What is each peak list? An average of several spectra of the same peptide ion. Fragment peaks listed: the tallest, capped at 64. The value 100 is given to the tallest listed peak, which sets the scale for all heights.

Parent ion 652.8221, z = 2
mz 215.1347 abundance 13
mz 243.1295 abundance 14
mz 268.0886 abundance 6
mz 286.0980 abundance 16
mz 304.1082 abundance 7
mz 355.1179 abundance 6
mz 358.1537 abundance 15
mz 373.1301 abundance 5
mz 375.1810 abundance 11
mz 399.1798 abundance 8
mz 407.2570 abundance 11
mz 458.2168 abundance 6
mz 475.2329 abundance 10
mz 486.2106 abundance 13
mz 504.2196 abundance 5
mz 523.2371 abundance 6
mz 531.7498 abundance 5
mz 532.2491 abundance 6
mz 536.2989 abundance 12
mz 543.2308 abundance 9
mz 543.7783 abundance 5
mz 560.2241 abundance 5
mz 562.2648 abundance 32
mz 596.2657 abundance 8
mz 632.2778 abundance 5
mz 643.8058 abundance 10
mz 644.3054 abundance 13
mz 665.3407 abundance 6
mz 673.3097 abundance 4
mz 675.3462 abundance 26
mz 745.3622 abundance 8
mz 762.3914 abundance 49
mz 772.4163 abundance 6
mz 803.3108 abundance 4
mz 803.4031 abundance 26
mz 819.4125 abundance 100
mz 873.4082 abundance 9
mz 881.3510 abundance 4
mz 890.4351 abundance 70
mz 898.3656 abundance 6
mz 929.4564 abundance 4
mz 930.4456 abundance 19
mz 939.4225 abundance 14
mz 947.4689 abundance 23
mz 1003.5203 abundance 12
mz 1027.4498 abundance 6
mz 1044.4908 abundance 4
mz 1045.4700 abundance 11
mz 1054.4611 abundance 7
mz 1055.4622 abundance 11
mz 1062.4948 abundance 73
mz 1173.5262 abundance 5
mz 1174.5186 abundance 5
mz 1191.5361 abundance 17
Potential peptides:
#1 LEDQGPEEFLK (confidence 0.99)
Chemical formula: C58H89N13O21 | Calculated mass: 1303.6296 Da | Bonds covered: 8 of 10 | Order taken from the database: F9-K11
Marked peaks: a2+ at 215.1347; b2+ at 243.1295; int. EDQ-H2O at 355.1179; b3+ at 358.1537; int. EDQ at 373.1301; y3+ at 407.2570; a4+ at 458.2168; b4+ at 486.2106; y9-NH3++ at 523.2371; y9++ at 531.7498; y9++ isotope at 532.2491; y4+ at 536.2989; b5+ at 543.2308; y10++ at 596.2657; prec-H2O++ at 643.8058; prec-NH3++ at 644.3054; y5+ at 665.3407; y6-NH3+ at 745.3622; y6+ at 762.3914; y7+ at 819.4125; b8+ at 898.3656; y8-H2O+ at 929.4564; y8-NH3+ at 930.4456; y8+ at 947.4689; y9-H2O+ at 1044.4908; y9+ at 1062.4948; y10-H2O+ at 1173.5262; y10-NH3+ at 1174.5186; y10+ at 1191.5361

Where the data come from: The sample analysed here came from Zea mays. Fragment ions were generated by CID.